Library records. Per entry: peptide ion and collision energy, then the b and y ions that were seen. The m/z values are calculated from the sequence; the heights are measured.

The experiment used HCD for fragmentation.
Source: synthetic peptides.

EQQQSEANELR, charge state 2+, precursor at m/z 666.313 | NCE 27
818.400, 1000 [y7]
602.326, 523 [y5]
946.459, 488 [y8]
1074.517, 383 [y9]
731.368, 374 [y6]
531.289, 306 [y4]
288.203, 213 [y2]
258.108, 208 [b2]
175.119, 152 [y1]
537.762, 152 [y9 2+]
417.246, 134 [y3]
386.167, 84 [b3]
514.226, 31 [b4]
473.733, 25 [y8 2+]
601.792, 23 [y10 2+]
601.258, 21 [b5]
409.704, 15 [y7 2+]
730.300, 11 [b6]
1044.423, 10 [b9]
1157.507, 5 [b10]
915.380, 4 [b8]

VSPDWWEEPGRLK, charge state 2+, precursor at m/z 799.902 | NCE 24
706.852, 1000 [y11 2+]
750.367, 175 [y12 2+]
570.372, 168 [y5]
600.812, 141 [y9 2+]
1014.537, 116 [y8]
828.457, 111 [y7]
699.415, 71 [y6]
1200.616, 42 [y9]
585.267, 40 [b5]
1029.431, 37 [b8]
1412.696, 37 [y11]
771.346, 36 [b6]
900.389, 28 [b7]
187.108, 27 [b2]
1315.643, 20 [y10]
399.187, 14 [b4]
658.325, 13 [y10 2+]
147.113, 12 [y1]
1339.607, 12 [b11]
1452.691, 11 [b12]
726.849, 10 [b12 2+]
260.197, 9 [y2]
473.319, 5 [y4]
670.307, 4 [b11 2+]
416.298, 3 [y3]
507.772, 3 [y8 2+]

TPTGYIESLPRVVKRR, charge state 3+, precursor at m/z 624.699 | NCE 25
837.494, 1000 [y14 2+]
676.928, 711 [y11 2+]
786.970, 703 [y13 2+]
620.386, 492 [y10 2+]
199.108, 431 [b2]
758.460, 326 [y12 2+]
175.119, 285 [y1]
555.865, 253 [y9 2+]
849.489, 170 [b15 2+]
520.240, 120 [b5]
357.177, 107 [b4]
300.155, 104 [b3]
455.806, 86 [y7 2+]
886.021, 82 [y15 2+]
633.324, 61 [b6]
512.349, 46 [y8 2+]
707.390, 26 [b13 2+]
762.367, 25 [b7]
608.322, 21 [b11 2+]

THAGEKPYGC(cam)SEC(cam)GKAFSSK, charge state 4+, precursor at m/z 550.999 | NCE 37
239.114, 1000 [b2]
539.282, 348 [y5]
789.340, 317 [y14 2+]
659.280, 292 [b12 2+]
659.282, 292 [y12 2+]
310.151, 257 [b3]
147.113, 235 [y1]
321.177, 232 [y3]
724.399, 210 [y7]
884.426, 207 [b8]
884.429, 207 [y8]
740.813, 194 [y13 2+]
234.145, 177 [y2]
468.245, 163 [y4]
551.243, 156 [b10 2+]
496.215, 144 [b5]
442.717, 126 [b8 2+]
442.718, 126 [y8 2+]
654.961, 110 [y18 3+]
1100.504, 100 [y10]
631.282, 90 [y17 3+]
1317.553, 88 [b12]
1317.556, 88 [y12]
550.756, 80 [y10 2+]
367.172, 77 [b4]
630.771, 61 [y11 2+]
624.310, 60 [b6]
526.562, 60 [y14 3+]
667.377, 52 [y6]
1013.472, 49 [y9]
594.759, 45 [b11 2+]
569.261, 37 [y15 3+]
853.387, 30 [y15 2+]
361.185, 26 [b7 2+]
767.806, 26 [b14 2+]
507.240, 23 [y9 2+]
362.703, 16 [y7 2+]
334.192, 15 [y6 2+]

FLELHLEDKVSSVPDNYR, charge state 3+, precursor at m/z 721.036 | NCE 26
664.305, 1000 [y5]
937.437, 326 [y8]
749.401, 251 [b13 2+]
950.974, 210 [y16 2+]
612.835, 177 [b10 2+]
829.910, 177 [y14 2+]
850.405, 152 [y7]
332.656, 135 [y5 2+]
656.351, 115 [b11 2+]
640.345, 113 [b5]
699.867, 107 [b12 2+]
261.160, 105 [b2]
390.202, 94 [b3]
452.225, 94 [y3]
563.301, 92 [b9 2+]
997.499, 86 [b8]
761.381, 70 [y13 2+]
763.373, 67 [y6]
882.472, 66 [b7]
1125.594, 65 [b9]
886.452, 65 [y15 2+]
753.429, 54 [b6]
1036.506, 54 [y9]
175.119, 34 [y1]
704.839, 21 [y12 2+]
582.804, 21 [y10 2+]
855.441, 20 [b15 2+]
1007.516, 20 [y17 2+]
503.286, 16 [b4]
1224.662, 14 [b10]
567.252, 12 [y4]

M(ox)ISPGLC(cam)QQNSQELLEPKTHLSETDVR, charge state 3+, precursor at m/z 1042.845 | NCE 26
956.480, 1000 [y8]
348.159, 432 [b3]
261.127, 429 [b2]
274.187, 390 [y2]
1390.188, 256 [y24 2+]
641.841, 189 [y11 2+]
1282.675, 130 [y11]
1256.608, 121 [y21 2+]
1433.704, 77 [y25 2+]
615.317, 70 [b6]
706.362, 69 [y12 2+]
1176.593, 57 [y20 2+]
819.446, 55 [y14 2+]
1341.661, 48 [y23 2+]
1254.615, 48 [b22 2+]
1112.564, 40 [y19 2+]
1048.535, 39 [y18 2+]
1411.718, 39 [y12]
175.119, 31 [y1]
502.233, 30 [b5]
762.904, 29 [y13 2+]
991.513, 28 [y17 2+]
1057.527, 28 [y9]
775.348, 25 [b7]
1369.660, 24 [b24 2+]
490.262, 23 [y4]
1427.173, 20 [b25 2+]
903.406, 20 [b8]
883.968, 18 [y15 2+]

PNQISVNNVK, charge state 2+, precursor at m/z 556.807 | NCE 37
212.103, 1000 [b2]
147.113, 894 [y1]
660.367, 840 [y6]
340.162, 821 [b3]
1015.553, 429 [y9]
773.452, 421 [y7]
474.267, 280 [y4]
573.336, 226 [y5]
246.181, 150 [y2]
753.389, 148 [b7]
453.246, 134 [b4]

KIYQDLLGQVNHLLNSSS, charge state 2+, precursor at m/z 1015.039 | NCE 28
818.464, 1000 [b14 2+]
875.486, 971 [b15 2+]
761.922, 952 [b13 2+]
705.380, 764 [b12 2+]
874.503, 641 [b7]
1155.575, 560 [y11]
919.002, 518 [b16 2+]
648.335, 364 [b5]
962.518, 327 [b17 2+]
761.419, 326 [b6]
871.427, 312 [y8]
757.384, 267 [y7]
691.375, 252 [y13 2+]
970.495, 225 [y9]
1268.659, 222 [y12]
1059.583, 206 [b9]
507.241, 182 [y5]
1158.652, 170 [b10]
620.325, 156 [y6]
1272.695, 156 [b11]
931.525, 147 [b8]
405.250, 143 [b3]
394.157, 123 [y4]
894.450, 119 [y16 2+]
242.186, 115 [b2]
1381.743, 109 [y13]
533.308, 102 [b4]
1098.554, 68 [y10]
1409.754, 66 [b12]
1522.838, 57 [b13]
1496.770, 52 [y14]
280.114, 49 [y3]
193.082, 32 [y2]
950.992, 31 [y17 2+]
812.918, 24 [y15 2+]

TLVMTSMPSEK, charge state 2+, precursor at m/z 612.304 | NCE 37
460.240, 1000 [y4]
215.139, 910 [b2]
779.360, 239 [y7]
910.401, 233 [y8]
314.207, 159 [b3]
1009.469, 141 [y9]
678.313, 141 [y6]
591.281, 111 [y5]
363.187, 99 [y3]
276.155, 73 [y2]
147.113, 70 [y1]

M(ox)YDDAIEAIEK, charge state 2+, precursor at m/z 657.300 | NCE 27
1003.494, 1000 [y9]
589.319, 625 [y5]
311.106, 518 [b2]
888.467, 491 [y8]
702.403, 486 [y6]
276.155, 403 [y2]
460.277, 396 [y4]
773.440, 345 [y7]
426.133, 318 [b3]
1166.558, 215 [y10]
612.197, 207 [b5]
541.160, 200 [b4]
389.239, 200 [y3]
147.113, 200 [y1]
725.281, 76 [b6]
925.361, 69 [b8]
854.324, 46 [b7]
1038.445, 24 [b9]
583.782, 13 [y10 2+]
351.705, 6 [y6 2+]
444.737, 5 [y8 2+]

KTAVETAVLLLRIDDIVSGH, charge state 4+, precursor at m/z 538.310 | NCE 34
619.349, 1000 [y11 2+]
675.891, 919 [y12 2+]
156.077, 849 [y1]
701.383, 588 [b7]
562.807, 558 [y10 2+]
300.130, 431 [y3]
800.451, 321 [b8]
213.098, 277 [y2]
725.425, 265 [y13 2+]
399.199, 215 [y4]
630.346, 191 [b6]
529.298, 157 [b5]
512.283, 109 [y5]
819.975, 94 [b15 2+]
400.255, 88 [b4]
913.535, 85 [b9]
506.265, 76 [y9 2+]
760.943, 56 [y14 2+]
627.310, 54 [y6]
351.195, 34 [b7 2+]
811.467, 31 [y15 2+]
315.676, 27 [b6 2+]
301.187, 23 [b3]
200.103, 20 [y4 2+]
742.337, 19 [y7]
855.421, 19 [y8]
400.729, 18 [b8 2+]
1026.619, 14 [b10]
230.150, 13 [b2]
876.517, 12 [b16 2+]
1139.703, 12 [b11]
648.406, 11 [b12 2+]
762.461, 9 [b14 2+]

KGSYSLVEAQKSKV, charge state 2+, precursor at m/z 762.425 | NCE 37
246.181, 1000 [y2]
735.404, 689 [b7]
935.483, 622 [b9]
333.213, 597 [y3]
864.446, 552 [b8]
461.308, 530 [y4]
789.446, 528 [y7]
636.335, 473 [b6]
1063.542, 462 [b10]
186.124, 355 [b2]
888.515, 336 [y8]
660.404, 323 [y6]
1088.631, 262 [y10]
273.156, 229 [b3]
703.886, 208 [b13 2+]
523.251, 197 [b5]

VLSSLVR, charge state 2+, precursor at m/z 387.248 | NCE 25
561.336, 1000 [y5]
213.160, 165 [b2]
674.420, 147 [y6]
387.271, 93 [y3]
474.303, 70 [y4]
175.119, 31 [y1]
274.187, 13 [y2]
300.192, 12 [b3]
337.713, 9 [y6 2+]
387.224, 8 [b4]
281.171, 3 [y5 2+]
500.308, 1 [b5]
237.655, 1 [y4 2+]